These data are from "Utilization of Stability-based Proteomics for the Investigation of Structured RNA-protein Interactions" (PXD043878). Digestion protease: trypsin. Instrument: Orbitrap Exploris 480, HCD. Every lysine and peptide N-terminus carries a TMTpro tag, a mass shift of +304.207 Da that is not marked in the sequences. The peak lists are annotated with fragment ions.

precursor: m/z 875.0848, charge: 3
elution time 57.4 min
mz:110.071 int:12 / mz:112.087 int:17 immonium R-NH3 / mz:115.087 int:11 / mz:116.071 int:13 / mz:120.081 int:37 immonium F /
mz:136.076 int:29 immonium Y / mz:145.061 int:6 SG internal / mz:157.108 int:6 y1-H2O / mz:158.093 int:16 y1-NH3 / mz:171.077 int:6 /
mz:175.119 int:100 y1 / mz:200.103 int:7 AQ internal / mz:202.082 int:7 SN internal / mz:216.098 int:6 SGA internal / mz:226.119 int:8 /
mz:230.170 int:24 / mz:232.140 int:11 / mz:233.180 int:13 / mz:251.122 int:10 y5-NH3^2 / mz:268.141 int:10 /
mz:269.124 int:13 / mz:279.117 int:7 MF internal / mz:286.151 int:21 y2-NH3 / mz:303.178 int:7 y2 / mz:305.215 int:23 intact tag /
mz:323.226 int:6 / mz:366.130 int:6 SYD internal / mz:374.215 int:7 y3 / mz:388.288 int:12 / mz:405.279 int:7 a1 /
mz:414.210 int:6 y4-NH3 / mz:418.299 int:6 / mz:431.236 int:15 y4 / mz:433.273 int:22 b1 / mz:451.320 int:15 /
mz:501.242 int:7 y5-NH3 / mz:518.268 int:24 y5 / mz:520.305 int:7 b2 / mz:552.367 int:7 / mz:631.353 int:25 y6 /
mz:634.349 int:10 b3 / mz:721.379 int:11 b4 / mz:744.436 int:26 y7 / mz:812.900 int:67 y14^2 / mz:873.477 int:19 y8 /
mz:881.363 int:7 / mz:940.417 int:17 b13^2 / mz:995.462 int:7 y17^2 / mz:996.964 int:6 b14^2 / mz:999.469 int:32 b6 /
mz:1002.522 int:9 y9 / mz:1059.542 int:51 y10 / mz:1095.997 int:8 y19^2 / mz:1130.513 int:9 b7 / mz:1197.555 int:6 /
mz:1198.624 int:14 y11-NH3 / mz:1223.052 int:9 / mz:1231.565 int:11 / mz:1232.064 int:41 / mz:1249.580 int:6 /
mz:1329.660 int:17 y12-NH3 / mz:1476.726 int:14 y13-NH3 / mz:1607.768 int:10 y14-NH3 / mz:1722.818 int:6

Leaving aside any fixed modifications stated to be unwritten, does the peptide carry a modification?
No, none to report.

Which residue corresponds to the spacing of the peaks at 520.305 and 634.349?
That is a gap of 114.044, so it matches asparagine (N) (residue mass 114.043).

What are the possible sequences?
QSNSYDMFMRGEEILSGAQR
How sure: 99%